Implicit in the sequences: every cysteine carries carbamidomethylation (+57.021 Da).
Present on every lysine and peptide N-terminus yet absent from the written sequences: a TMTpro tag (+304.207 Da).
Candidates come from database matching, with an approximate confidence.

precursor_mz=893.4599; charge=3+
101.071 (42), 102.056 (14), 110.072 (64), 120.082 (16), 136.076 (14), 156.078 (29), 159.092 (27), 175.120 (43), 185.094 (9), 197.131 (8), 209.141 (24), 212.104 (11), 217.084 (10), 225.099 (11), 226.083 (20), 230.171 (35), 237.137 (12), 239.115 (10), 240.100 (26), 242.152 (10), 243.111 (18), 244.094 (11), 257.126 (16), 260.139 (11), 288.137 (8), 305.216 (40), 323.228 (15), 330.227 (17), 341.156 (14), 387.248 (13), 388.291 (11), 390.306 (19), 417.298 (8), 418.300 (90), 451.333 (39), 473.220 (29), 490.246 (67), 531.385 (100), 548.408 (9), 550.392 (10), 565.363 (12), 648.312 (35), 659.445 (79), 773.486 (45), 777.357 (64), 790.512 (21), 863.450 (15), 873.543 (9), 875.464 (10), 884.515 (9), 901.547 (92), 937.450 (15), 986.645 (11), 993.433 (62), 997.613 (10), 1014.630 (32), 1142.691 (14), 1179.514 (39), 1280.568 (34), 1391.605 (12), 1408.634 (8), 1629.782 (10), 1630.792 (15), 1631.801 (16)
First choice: LLQNQIQQQTWTDEGTPSMR [0.99]
Modified residues: only the fixed ones
Chemical formula: C108[13C]7H185N31[15N]2O38S
Theoretical neutral mass: 2677.3455 Da
Precursor mass error: +4.6 ppm
Cleavages seen: 15 of 19
Protein: Leucyl-cystinyl aminopeptidase (Lnpep, Q8C129)
Protein positions: 798-817
Protein's organism: Mus musculus
Precursor neutral mass: 2677.358 Da
Order taken from the database: T12-D13, G15-T16, P17-M19
Fragment annotation:
531.385  b2
901.547  b5
418.300  b1
659.445  b3
490.246  y4
777.357  y7
993.433  y9
773.486  b4
175.120  y1
101.071  imm. Q
305.216  tag ion
1179.514  y10
648.312  y6
1280.568  y11
1014.630  b6
473.220  y4-NH3
159.092  imm. W
390.306  a1
243.111  internal-QN
257.126  internal-QQ
102.056  imm. E
1142.691  b7
1391.605  y12-NH3
260.139  internal-TW-CO
997.613  b6-NH3
242.152  internal-LQ
217.084  internal-TD
185.094  internal-PS
884.515  b5-NH3
288.137  internal-TW
1408.634  y12

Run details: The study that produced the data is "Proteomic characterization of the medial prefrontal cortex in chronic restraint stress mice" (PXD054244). The material is from Mus musculus. The sample: material: medial prefrontal cortex. Enzyme used for proteolysis: trypsin. Measured on Orbitrap Fusion Lumos.